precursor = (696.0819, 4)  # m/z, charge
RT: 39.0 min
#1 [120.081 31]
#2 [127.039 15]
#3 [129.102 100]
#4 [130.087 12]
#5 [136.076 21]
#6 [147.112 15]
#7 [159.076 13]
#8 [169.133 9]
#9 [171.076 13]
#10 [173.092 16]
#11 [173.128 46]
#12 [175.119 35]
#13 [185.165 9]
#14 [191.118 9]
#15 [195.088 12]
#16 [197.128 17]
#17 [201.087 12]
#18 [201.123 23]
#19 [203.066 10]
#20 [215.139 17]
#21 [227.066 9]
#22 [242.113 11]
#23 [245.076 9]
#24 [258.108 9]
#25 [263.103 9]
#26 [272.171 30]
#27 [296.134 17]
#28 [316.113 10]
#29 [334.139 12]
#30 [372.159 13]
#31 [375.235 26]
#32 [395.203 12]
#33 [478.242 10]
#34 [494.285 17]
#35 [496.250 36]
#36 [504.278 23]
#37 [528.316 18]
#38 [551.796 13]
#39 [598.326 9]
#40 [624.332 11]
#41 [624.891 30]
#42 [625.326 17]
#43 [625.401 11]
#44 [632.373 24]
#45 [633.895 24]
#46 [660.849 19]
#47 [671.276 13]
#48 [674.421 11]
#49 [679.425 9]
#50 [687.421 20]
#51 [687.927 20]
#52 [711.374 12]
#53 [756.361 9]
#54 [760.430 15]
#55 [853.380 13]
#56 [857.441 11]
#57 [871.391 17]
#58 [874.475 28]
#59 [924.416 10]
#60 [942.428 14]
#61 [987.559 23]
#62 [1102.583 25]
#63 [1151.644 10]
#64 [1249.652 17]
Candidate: SLGHTPYDAEDSSTAFDLNQKESIR, confident
Theoretical neutral mass: 2780.2889 Da
Intensity explained: 58%
Cleavages seen: 17 of 24
Labelled peaks:
y1+ 175.119
y3+ 375.235
y4+ 504.278
y5+ 632.373
y6+ 760.430
y7+ 874.475
y8+ 987.559
y8++ 494.285
y9+ 1102.583
y9++ 551.796
y10+ 1249.652
y10++ 625.326
y11++ 660.849
y12++ 711.374
b2+ 201.123
b4+ 395.203
b5+ 496.250
b7+ 756.361
b8+ 871.391
b9+ 942.428
y7-NH3+ 857.441
b5-H2O+ 478.242
b8-H2O+ 853.380
b9-H2O+ 924.416
a2+ 173.128
int TA 173.092
int GH 195.088
int AE 201.087
int DS 203.066
int ED-H2O 227.066
int ED 245.076
int FD 263.103
int GHT 296.134
int DAE 316.113
int AFD 334.139
Imm-F 120.081
Imm-Y 136.076

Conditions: The sample was digested using trypsin. Setup: Q Exactive, HCD.